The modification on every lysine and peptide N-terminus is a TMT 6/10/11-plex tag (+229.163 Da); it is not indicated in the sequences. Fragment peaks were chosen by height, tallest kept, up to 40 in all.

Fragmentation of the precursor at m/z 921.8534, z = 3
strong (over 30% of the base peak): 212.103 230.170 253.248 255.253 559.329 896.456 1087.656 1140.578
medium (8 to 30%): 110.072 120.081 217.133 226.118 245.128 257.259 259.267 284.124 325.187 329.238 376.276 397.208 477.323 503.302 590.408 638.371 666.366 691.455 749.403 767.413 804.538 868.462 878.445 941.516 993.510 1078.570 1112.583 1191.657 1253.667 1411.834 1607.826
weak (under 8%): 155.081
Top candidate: VSSYTEPFLVPNLPGEITLTK
Confidence: fairly confident
Could also be: none in contention
Mods: only the fixed ones | Bond coverage: 15 of 20 | Organism: Pisum sativum
Fragment matches: 896.456 -> b6 | 212.103 -> internal PN | 1087.656 -> y8 | 230.170 -> intact tag | 1140.578 -> b8 | 477.323 -> y2 | 691.455 -> y4 | 666.366 -> b4 | 767.413 -> b5 | 749.403 -> b5-H2O | 284.124 -> internal PGE | 376.276 -> y1 | 993.510 -> b7 | 878.445 -> b6-H2O | 217.133 -> internal PF-CO | 590.408 -> y3 | 325.187 -> internal PNL | 245.128 -> internal PF | 868.462 -> a6 | 1253.667 -> b9 | 503.302 -> b3 | 1112.583 -> a8 | 120.081 -> Imm-F | 329.238 -> b1 | 804.538 -> y5 | 1411.834 -> y11 | 638.371 -> a4 | 397.208 -> internal LPGE | 155.081 -> internal PG

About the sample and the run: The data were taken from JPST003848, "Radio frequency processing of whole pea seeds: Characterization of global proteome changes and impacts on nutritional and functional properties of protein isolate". The sample under study is from Lathyrus oleraceus subsp. oleraceus. For digestion, trypsin was used. Data acquired on Q Exactive.